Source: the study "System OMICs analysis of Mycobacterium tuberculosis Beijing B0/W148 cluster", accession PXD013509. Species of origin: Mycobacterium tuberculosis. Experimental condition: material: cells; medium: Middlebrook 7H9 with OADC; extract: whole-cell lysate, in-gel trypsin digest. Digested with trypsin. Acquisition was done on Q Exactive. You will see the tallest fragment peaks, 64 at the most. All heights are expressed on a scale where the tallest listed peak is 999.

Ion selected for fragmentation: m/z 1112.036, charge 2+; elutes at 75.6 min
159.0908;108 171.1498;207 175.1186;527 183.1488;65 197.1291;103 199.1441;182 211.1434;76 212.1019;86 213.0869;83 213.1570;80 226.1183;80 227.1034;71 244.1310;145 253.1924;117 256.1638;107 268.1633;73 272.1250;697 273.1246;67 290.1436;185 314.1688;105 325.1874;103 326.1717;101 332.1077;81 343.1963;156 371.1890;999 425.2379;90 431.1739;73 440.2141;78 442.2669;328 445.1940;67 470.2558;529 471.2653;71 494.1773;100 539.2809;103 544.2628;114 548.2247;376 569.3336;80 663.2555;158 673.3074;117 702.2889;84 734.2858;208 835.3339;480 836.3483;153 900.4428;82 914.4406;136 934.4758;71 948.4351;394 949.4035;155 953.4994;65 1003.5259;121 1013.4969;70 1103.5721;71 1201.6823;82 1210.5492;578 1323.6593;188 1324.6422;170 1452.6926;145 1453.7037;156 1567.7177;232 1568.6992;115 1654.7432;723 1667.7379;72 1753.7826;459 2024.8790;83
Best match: VVDGVVSDEIVYLTADEEDR (50%); or VVDGVVSDELVYLTADEEDR (50%)
Neutral mass: 2222.057 Da
Interpreted peaks (best match):
171.1498  a2
175.1186  y1
199.1441  b2
213.1570  internal IV
256.1638  internal GVV
272.1250  internal VDG
273.1246  y2-17
290.1436  y2
314.1688  b3
332.1077  internal SDE
343.1963  a4
371.1890  b4
431.1739  internal VSDE
442.2669  a5
445.1940  internal SDEI
470.2558  b5
548.2247  y4
569.3336  b6
663.2555  y5
734.2858  y6
835.3339  y7
900.4428  b9
948.4351  y8
1013.4969  b10
1210.5492  y10
1323.6593  y11
1452.6926  y12
1453.7037  y12 isotope
1567.7177  y13
1654.7432  y14
1753.7826  y15
2024.8790  y18